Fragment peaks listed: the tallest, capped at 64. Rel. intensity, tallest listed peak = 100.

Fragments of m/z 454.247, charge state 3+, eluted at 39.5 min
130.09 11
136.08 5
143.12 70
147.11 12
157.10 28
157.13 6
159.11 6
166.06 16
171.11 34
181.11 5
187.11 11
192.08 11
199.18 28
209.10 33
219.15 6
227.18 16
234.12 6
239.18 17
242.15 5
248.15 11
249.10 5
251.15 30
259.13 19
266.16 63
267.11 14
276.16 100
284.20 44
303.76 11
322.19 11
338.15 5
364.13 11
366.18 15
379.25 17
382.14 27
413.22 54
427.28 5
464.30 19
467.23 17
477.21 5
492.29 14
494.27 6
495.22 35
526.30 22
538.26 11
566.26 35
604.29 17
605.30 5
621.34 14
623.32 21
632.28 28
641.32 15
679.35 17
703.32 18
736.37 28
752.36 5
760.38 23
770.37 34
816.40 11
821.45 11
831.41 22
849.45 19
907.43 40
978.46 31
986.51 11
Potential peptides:
1. VGLLAHEDIHKE | 0.99
Elemental formula: C60H97N17O19
Calculated monoisotopic mass: 1359.7147 Da
Matched intensity: 41%
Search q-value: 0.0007
Fragment annotation:
276.16  y2
413.22  y3
526.30  y4
641.32  y5
770.37  y6
907.43  y7
978.46  y8
157.10  b2
259.13  y2-NH3
623.32  y5-H2O
752.36  y6-H2O
284.20  int. GLL
322.19  int. LAH
338.15  int. AHE
364.13  int. HED-H2O
366.18  int. DIH
379.25  int. IHK
382.14  int. HED
494.27  int. DIHK
495.22  int. HEDI

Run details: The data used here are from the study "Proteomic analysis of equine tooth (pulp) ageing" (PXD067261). Sample: Equus caballus. Label-free proteomics of horse cheek tooth dental pulp to characterise protein changes with ageing and dental disease. Teeth came from mature adult, old healthy and diseased (apical infection) horses, with old healthy teeth as age-matched controls for disease. Recorded for this sample: material: dental pulp of cheek tooth; extract: guanidine hydrochloride extract. The peptides result from digestion with trypsin. The peptides were measured on Q Exactive HF.